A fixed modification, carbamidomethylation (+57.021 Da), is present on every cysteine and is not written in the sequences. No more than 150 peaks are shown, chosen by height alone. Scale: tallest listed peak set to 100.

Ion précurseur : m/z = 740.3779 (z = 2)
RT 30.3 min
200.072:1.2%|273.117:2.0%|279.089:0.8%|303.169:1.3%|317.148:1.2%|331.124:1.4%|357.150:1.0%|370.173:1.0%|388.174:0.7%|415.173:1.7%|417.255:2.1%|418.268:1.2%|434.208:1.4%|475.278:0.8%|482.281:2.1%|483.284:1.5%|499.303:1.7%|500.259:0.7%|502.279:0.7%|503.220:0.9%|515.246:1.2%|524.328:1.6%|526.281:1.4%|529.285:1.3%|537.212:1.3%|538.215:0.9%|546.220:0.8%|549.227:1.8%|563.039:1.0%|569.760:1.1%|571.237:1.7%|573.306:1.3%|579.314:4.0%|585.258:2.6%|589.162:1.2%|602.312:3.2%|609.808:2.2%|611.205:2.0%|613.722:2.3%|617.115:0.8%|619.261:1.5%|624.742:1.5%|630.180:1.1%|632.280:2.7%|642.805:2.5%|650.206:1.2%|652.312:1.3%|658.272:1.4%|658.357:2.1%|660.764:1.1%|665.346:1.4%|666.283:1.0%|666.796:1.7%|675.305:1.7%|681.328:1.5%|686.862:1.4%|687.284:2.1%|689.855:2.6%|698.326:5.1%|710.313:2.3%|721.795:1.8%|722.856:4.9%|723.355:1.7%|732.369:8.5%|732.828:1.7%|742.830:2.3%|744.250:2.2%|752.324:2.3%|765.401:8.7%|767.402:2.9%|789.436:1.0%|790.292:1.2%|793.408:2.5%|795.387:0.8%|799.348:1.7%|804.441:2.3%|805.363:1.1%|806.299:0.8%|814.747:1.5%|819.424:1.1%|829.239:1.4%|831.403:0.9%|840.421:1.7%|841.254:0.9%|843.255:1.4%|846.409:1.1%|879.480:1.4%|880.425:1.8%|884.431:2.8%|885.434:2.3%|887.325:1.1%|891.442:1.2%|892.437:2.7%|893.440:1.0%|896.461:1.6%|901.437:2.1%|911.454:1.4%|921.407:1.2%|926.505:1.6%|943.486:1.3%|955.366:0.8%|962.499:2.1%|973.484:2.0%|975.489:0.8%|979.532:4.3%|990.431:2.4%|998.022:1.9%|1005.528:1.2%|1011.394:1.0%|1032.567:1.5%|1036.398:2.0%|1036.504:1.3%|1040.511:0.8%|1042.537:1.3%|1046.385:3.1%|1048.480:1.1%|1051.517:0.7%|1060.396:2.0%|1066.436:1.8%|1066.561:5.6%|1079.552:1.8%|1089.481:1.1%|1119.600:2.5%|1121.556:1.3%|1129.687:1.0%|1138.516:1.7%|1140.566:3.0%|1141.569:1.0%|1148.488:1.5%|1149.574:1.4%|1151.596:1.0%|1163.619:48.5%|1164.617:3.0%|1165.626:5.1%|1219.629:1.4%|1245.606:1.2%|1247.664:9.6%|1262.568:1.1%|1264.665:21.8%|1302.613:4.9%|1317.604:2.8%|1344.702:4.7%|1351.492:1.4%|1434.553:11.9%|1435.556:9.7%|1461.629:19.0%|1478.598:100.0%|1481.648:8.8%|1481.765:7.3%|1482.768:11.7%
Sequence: TNTPSTLWYLQR
Chance of being right: 0.99
Modified residues: none
Error: -7.1 ppm
Backbone bonds with an ion: 7 of 11
Protein: Uncharacterized protein (PDIGIT_LOCUS7264, A0A9W4UDY3)
Residues: 236-247
Species: Periconia digitata
Fragment assignments: 1163.619 (y9) | 1264.665 (y10) | 765.401 (y5) | 1066.561 (y8) | 698.326 (b7-NH3) | 979.532 (y7) | 1164.617 (y9 iso1) | 689.855 (y11^2+) | 962.499 (y7-NH3) | 901.437 (b8) | 573.306 (y9-H2O^2+) | 317.148 (b3)

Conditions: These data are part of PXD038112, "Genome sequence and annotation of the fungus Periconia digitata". The sample was taken from Periconia digitata. Experimental condition: strain: Y3 (CNCM I-4278); material: mycelium. Enzyme used for proteolysis: trypsin. Acquisition instrument: timsTOF Pro.